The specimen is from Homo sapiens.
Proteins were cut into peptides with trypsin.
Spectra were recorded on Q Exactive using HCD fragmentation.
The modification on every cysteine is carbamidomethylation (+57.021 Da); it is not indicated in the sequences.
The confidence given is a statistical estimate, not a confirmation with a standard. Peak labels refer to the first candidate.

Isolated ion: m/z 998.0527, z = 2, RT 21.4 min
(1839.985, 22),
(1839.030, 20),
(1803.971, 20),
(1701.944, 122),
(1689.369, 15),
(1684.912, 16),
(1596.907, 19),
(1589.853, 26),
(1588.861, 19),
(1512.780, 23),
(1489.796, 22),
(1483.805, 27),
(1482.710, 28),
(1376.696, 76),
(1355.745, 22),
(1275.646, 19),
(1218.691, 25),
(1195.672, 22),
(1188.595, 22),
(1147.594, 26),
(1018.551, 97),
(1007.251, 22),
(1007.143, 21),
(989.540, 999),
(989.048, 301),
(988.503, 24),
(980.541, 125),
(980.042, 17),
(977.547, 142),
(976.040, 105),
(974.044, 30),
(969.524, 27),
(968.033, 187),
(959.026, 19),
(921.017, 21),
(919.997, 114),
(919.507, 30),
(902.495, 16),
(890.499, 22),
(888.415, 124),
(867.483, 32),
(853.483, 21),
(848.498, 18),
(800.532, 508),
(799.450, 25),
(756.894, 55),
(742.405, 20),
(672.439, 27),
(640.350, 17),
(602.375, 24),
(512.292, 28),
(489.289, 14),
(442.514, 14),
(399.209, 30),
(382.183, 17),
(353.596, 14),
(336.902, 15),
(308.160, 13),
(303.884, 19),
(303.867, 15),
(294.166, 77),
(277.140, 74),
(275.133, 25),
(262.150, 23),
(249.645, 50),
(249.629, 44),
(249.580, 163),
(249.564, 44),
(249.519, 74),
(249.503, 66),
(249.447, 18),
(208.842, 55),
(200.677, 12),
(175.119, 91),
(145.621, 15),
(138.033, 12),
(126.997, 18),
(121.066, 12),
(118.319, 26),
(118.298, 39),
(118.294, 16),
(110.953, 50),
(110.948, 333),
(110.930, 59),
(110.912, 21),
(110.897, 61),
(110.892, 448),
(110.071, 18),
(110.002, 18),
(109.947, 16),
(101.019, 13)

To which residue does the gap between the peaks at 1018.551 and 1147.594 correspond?
The difference is 129.043, which corresponds to glutamate (E), residue mass 129.043.

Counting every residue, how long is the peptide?
16 amino acid residues.

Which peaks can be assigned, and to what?
175.119 (y1); 262.150 (y2); 399.209 (y3); 512.292 (y4); 640.350 (y5); 890.499 (y7); 1018.551 (y8); 1147.594 (y9); 1275.646 (y10); 1376.696 (y11); 1489.796 (y12); 1588.861 (y13); 1701.944 (y14); 294.166 (b2); 848.498 (b7); 977.547 (b8); 1218.691 (b10); 1355.745 (b11); 1483.805 (b12); 742.405 (b12 2+); 1596.907 (b13); 867.483 (b14 2+); 382.183 (y3-NH3); 1684.912 (y14-NH3); 921.017 (y15-NH3 2+); 277.140 (b2-NH3); 602.375 (b5-NH3); 1803.971 (b15-NH3); 902.495 (b15-NH3 2+); 989.048 (precursor-H2O 2+); 989.540 (precursor-NH3 2+); 110.071 (imm H); 1589.853 (y13 M+1)

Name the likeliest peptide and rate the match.
* HRLVLTQEQLHQLHSR (99%)

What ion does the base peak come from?
You are looking at precursor-NH3 2+ at m/z 989.540, which corresponds to the whole peptide after loss of ammonia.